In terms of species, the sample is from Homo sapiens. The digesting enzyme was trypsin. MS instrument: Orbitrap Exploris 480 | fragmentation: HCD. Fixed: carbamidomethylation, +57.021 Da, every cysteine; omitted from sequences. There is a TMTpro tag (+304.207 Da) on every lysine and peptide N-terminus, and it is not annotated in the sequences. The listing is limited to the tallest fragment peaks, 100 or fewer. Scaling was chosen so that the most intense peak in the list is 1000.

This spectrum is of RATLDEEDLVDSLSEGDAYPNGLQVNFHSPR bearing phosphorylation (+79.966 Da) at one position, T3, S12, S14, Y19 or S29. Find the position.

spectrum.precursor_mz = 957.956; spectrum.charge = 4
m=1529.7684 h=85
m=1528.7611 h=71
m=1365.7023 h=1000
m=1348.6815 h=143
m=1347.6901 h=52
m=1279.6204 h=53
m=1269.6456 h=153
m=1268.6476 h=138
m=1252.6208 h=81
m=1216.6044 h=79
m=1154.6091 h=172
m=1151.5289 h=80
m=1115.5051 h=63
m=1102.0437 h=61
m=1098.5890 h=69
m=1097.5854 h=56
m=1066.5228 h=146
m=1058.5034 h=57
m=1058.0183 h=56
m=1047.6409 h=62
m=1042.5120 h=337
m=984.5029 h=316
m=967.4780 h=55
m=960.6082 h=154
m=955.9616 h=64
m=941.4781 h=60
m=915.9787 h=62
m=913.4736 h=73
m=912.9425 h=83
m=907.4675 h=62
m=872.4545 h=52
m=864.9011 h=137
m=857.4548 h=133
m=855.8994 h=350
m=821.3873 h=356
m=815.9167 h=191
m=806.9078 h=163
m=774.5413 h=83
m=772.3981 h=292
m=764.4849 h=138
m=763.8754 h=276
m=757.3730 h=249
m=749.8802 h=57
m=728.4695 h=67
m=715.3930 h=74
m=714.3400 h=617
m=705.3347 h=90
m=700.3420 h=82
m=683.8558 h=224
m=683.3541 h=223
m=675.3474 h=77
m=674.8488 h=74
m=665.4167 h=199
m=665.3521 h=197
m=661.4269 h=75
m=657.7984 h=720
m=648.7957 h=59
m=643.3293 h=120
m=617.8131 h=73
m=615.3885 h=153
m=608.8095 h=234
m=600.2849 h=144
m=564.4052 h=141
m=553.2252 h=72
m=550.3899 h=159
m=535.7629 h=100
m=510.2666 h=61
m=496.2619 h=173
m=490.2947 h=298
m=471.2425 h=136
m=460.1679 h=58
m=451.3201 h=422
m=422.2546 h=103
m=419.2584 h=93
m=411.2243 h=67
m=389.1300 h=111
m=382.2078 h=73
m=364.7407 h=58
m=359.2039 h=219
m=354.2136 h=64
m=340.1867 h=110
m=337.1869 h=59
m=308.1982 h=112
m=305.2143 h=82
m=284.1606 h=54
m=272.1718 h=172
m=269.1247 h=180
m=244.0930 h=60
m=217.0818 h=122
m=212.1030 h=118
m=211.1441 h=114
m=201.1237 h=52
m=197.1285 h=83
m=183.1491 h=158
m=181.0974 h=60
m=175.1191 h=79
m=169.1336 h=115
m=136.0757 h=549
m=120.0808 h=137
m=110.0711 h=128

Assigned site T3: RAT[+79.9663]LDEEDLVDSLSEGDAYPNGLQVNFHSPR. It is T3, and not S12, that fits b8++ at 657.7984, b9++ at 714.3400 and b11++ at 821.3873. On the basis of b8++ at 657.7984, b9++ at 714.3400 and b11++ at 821.3873, the site that fits is T3, not S14. The ion evidence from b8++ at 657.7984, b9++ at 714.3400 and b11++ at 821.3873 matches a modified T3 and not a modification on Y19.

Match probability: 99%
Annotation: {"175.1191": "y1 +R", "272.1718": "y2 +P", "359.2039": "y3 +S", "496.2619": "y4 +H", "643.3293": "y5 +F", "757.3730": "y6 +N", "984.5029": "y8 +QV", "1097.5854": "y9 +L", "1154.6091": "y10 +G", "1268.6476": "y11 +N", "1365.7023": "y12 +P", "683.3541": "y12++", "1528.7611": "y13 +Y", "941.4781": "b5", "471.2425": "b5++", "535.7629": "b6++ +E", "600.2849": "b7++ +E", "657.7984": "b8++ +D", "714.3400": "b9++ +L", "763.8754": "b10++ +V", "821.3873": "b11++ +D", "864.9011": "b12++ +S", "1115.5051": "b17++", "967.4780": "y8-NH3", "1347.6901": "y12-H2O", "1348.6815": "y12-NH3", "615.3885": "b3-H3PO4", "308.1982": "b3-H3PO4++", "728.4695": "b4-H3PO4", "364.7407": "b4-H3PO4++", "422.2546": "b5-H3PO4++", "1216.6044": "b8-H3PO4", "608.8095": "b8-H3PO4++", "648.7957": "b8-H2O++", "665.3521": "b9-H3PO4++", "705.3347": "b9-H2O++", "772.3981": "b11-H3PO4++", "815.9167": "b12-H3PO4++", "855.8994": "b12-H2O++", "872.4545": "b13-H3PO4++", "915.9787": "b14-H3PO4++", "955.9616": "b14-H2O++", "1066.5228": "b17-H3PO4++", "1102.0437": "b18-H3PO4++", "201.1237": "SL internal", "212.1030": "PN internal", "217.0818": "SE internal", "244.0930": "GDA internal", "269.1247": "PNG internal", "382.2078": "PNGL internal", "389.1300": "SEGD internal", "510.2666": "PNGLQ internal", "110.0711": "immonium H", "120.0808": "immonium F", "136.0757": "immonium Y", "305.2143": "intact tag", "683.8558": "y12++ M+1", "1098.5890": "y9 M+1", "1269.6456": "y11 M+1", "1529.7684": "y13 M+1"}